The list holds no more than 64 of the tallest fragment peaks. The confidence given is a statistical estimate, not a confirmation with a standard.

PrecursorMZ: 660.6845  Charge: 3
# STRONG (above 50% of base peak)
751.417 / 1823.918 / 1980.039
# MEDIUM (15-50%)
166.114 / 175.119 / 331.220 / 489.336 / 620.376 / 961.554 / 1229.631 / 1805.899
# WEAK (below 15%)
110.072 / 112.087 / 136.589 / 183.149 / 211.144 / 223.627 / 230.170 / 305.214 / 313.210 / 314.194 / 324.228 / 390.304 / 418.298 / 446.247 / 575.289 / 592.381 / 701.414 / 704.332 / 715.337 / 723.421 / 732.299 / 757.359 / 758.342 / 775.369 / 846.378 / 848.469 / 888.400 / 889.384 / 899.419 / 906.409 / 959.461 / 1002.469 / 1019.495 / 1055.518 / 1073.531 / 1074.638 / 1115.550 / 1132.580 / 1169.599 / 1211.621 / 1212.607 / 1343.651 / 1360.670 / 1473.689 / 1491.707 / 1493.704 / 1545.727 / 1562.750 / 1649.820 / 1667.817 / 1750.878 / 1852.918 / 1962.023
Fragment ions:
175.119: y1
331.220: y2
166.114: y2^2
446.247: y3
223.627: y3^2
575.289: y4
704.332: y5
775.369: y6
906.409: y7
1019.495: y8
1132.580: y9
1229.631: y10
1360.670: y11
1491.707: y12
1562.750: y13
418.298: b1
489.336: b2
620.376: b3
751.417: b4
848.469: b5
961.554: b6
1074.638: b7
1649.820: b12
313.210: y2-H2O
314.194: y2-NH3
757.359: y6-H2O
758.342: y6-NH3
888.400: y7-H2O
889.384: y7-NH3
1002.469: y8-NH3
1115.550: y9-NH3
1211.621: y10-H2O
1212.607: y10-NH3
1343.651: y11-NH3
1473.689: y12-H2O
1545.727: y13-NH3
390.304: a1
592.381: a3
723.421: a4
1980.039: precursor
183.149: internal PL-CO
211.144: internal PL
324.228: internal PLL
112.087: R-NH3 immonium
305.214: tag ion
Match: (tmtpro)-IAMMPLLMAEEDRR
Confidence: very high
Also possible: none
Modifications: a TMTpro tag on the N-terminus
Calculated monoisotopic mass: 1979.0327 Da
Precursor error: -0.5 ppm
Share of listed intensity explained: 75%

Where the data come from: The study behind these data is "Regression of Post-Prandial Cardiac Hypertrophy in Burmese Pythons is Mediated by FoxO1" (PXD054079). The origin of the sample is Python bivittatus. Digestion was done with trypsin. MS instrument: Q Exactive HF-X. Peaks come from MaxQuant's processed lists, in which most multiply charged fragments are given as 1+.